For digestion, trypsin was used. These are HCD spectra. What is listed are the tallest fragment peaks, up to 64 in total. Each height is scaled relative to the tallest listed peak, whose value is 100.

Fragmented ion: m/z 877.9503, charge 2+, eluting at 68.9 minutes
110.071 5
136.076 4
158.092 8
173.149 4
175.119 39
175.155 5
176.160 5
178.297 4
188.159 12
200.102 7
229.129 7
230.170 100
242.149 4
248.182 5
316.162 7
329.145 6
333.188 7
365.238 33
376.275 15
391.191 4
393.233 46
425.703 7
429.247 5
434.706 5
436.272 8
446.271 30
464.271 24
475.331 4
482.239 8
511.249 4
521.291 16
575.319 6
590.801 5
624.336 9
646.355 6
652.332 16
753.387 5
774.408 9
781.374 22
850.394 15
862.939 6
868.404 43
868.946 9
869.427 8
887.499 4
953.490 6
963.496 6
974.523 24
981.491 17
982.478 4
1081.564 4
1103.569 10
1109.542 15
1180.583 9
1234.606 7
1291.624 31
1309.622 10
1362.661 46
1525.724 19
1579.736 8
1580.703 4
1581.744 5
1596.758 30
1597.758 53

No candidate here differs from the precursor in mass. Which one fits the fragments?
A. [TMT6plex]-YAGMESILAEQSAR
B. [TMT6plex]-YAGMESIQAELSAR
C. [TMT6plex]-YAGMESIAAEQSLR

B, peptide [TMT6plex]-YAGMESIQAELSAR.

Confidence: very high
Peak annotations:
175.12 → y1
333.19 → y3
446.27 → y4
575.32 → y5
646.36 → y6
774.41 → y7
887.50 → y8
974.52 → y9
1103.57 → y10
1234.61 → y11
1291.62 → y12
1362.66 → y13
393.23 → b1
464.27 → b2
521.29 → b3
652.33 → b4
781.37 → b5
868.40 → b6
981.49 → b7
1109.54 → b8
1180.58 → b9
1309.62 → b10
158.09 → y1-NH3
229.13 → y2-NH3
316.16 → y3-NH3
429.25 → y4-NH3
850.39 → b6-H2O
365.24 → a1
436.27 → a2
624.34 → a4
953.49 → a7
868.95 → prec-H2O^2
869.43 → prec-NH3^2
200.10 → int(QA)
242.15 → int(IQ)
329.15 → int(QAE)
136.08 → imm(Y)
230.17 → tag ion